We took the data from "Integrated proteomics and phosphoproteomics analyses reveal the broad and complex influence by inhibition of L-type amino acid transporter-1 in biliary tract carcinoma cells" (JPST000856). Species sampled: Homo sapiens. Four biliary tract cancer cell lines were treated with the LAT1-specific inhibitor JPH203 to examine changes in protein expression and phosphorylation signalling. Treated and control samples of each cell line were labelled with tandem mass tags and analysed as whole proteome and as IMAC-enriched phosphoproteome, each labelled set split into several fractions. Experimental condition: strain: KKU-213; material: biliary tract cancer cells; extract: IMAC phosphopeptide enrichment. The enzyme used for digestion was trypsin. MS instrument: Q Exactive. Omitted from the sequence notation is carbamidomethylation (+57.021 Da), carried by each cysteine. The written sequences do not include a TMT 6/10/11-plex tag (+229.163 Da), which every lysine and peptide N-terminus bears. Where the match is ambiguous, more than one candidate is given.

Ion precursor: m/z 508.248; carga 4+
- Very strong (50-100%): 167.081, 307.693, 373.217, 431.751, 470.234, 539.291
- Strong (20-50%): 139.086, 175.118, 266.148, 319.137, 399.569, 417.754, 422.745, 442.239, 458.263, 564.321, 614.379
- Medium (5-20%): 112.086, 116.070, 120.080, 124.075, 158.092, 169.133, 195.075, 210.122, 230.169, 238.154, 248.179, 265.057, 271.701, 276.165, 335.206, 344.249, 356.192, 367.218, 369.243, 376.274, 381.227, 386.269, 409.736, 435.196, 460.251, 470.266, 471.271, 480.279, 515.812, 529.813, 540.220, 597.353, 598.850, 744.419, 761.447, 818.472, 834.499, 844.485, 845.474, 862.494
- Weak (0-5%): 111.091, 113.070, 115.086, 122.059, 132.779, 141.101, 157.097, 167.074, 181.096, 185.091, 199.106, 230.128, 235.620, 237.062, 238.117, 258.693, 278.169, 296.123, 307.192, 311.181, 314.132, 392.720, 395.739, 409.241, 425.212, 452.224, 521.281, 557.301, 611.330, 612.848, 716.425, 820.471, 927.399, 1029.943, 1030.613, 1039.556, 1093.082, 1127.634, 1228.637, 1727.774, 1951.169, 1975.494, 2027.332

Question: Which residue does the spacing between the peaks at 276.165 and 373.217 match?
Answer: The gap comes to 97.052. The residue that fits is proline (P), residue mass 97.053.

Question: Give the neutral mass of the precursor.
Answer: The expression (m/z − 1.00728) × 4 evaluates to 2028.963 Da.

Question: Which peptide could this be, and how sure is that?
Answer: RIDFTPVS[Phospho]PAPS[Phospho]PTR
How sure: 99%

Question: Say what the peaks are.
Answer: 112.086: imm(R-NH3), 120.080: imm(F), 158.092: y1-NH3, 175.118: y1, 181.096: int TP-H2O, 199.106: int TP, 230.169: intact tag, 237.062: int S[Phospho]P-CO, 265.057: int S[Phospho]P, 266.148: int PAP, 276.165: y2, 307.693: b3++, 319.137: y5++, 356.192: y3-NH3, 373.217: y3, 381.227: b4++, 386.269: b1, 422.745: b5-H2O++, 431.751: b5++, 442.239: y4-H3PO4, 471.271: b6-H2O++, 480.279: b6++, 529.813: b7++, 539.291: y5-H3PO4, 540.220: y4, 564.321: b8-H3PO4++, 597.353: b3-NH3, 612.848: b9-H3PO4++, 614.379: b3, 744.419: b4-NH3, 761.447: b4, 834.499: a5, 844.485: b5-H2O, 845.474: b5-NH3, 862.494: b5, 1127.634: b8-H3PO4

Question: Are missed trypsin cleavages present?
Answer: 1 skipped, after R1.